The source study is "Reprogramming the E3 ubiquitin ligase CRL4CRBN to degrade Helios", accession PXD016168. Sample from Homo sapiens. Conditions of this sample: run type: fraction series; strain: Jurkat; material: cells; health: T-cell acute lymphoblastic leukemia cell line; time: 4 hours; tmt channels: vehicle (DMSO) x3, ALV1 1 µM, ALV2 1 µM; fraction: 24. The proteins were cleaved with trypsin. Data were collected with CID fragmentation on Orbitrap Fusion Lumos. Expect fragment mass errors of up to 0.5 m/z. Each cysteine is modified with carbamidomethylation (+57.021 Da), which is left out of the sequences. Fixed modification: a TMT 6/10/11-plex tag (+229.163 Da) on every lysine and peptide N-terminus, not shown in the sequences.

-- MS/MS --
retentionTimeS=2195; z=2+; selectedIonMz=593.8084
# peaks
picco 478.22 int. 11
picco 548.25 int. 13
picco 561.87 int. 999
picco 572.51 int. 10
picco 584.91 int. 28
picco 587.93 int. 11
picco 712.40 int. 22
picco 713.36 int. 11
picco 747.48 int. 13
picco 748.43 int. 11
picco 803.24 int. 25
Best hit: M(+15.99)SSFNLSR (weak)
Observed mass: 1185.602 Da
Ion assignments: 584.91 precursor-H2O 2+